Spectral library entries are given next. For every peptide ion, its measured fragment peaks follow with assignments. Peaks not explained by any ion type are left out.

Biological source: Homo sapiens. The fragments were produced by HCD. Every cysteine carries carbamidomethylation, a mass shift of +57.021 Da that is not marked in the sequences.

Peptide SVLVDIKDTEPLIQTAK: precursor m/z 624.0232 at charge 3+
129.1025	28	y1-H2O
130.0866	4	y1-NH3
147.1130	9	y1
159.1130	100	a2
183.1496	7	int(PL-CO)
185.1651	22	int(VL-CO)
187.1079	57	b2
201.1237	9	y2-NH3
211.1443	7	int(PL)
213.1600	12	int(VL)
218.1501	6	y2
242.1865	5	int(IK)
300.1920	23	b3
319.1980	13	y3
328.1869	27	int(LVD)
357.2135	4	int(DIK)
385.7426	28	y7²⁺
429.2469	5	y4-H2O
430.2303	5	y4-NH3
441.2721	4	int(LVDI)
447.2568	15	y4
472.2407	4	int(DIKD)
474.2173	5	int(KDTE)
560.3416	23	y5
622.3500	17	y11²⁺
673.4284	12	y6
678.8909	14	y12²⁺
736.4039	16	y13²⁺
770.4792	62	y7
785.9381	17	y14²⁺
842.4810	33	y15²⁺
899.5234	6	y8
1000.5669	11	y9
1100.5804	5	b10
1115.5958	29	y10
1243.6912	11	y11
Conf.: near certain

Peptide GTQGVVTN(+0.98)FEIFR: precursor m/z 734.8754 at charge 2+
120.0810	57	Imm-F
141.0661	28	b2-H2O
158.0932	8	y1-NH3
159.0768	8	b2
175.1194	28	y1
186.0874	8	int(QG)
201.1243	19	int(VT)
230.1136	7	int(TQ)
269.1252	8	b3-H2O
285.1554	18	int(QGV)
322.1869	8	y2
344.1556	35	b4
415.2290	17	a5
425.2151	18	b5-H2O
443.2271	8	b5
625.3228	8	b7-H2O
646.8330	9	y11-H2O²⁺
711.3853	77	y5
826.4058	60	y6
927.4536	92	y7
1008.5150	7	y8-H2O
1026.5233	100	y8
1125.5892	17	y9
1182.6035	100	y10
Conf.: near certain

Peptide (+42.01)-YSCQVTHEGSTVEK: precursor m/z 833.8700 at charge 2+
110.0715	18	Imm-H
129.1024	66	y1-H2O
130.0864	42	y1-NH3
136.0760	16	Imm-Y
147.1127	64	y1
178.0857	12	a1
189.0868	15	int(ST)
258.1449	72	y2-H2O
270.1445	13	int(STV-H2O)
276.1555	63	y2
288.1551	15	int(STV)
368.1561	12	int(THE)
375.2245	21	y3
435.1342	15	b3-H2O
476.2717	15	y4
581.2027	34	b4
620.3248	58	y6
680.2694	19	b5
749.3655	44	y7
824.8671	40	prec-H2O²⁺
886.4261	57	y8
987.4715	100	y9
1047.4257	21	b8
1086.5387	29	y10
1274.4944	18	b11-H2O
1391.5709	17	b12
1520.6118	12	b13
Conf.: near certain

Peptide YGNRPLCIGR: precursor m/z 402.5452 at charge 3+
86.0971	37	Imm-L/I
112.0876	3	Imm-R-NH3
136.0758	100	Imm-Y
175.1192	9	y1
193.0977	3	a2
215.1149	2	y2-NH3
232.1404	9	y2
328.1718	6	int(GNR)
345.2235	3	y3
493.2696	17	y8²⁺
505.2538	6	y4
513.2726	6	y9-NH3²⁺
521.7822	100	y9²⁺
701.3633	2	b6
715.3872	11	y6
Conf.: near certain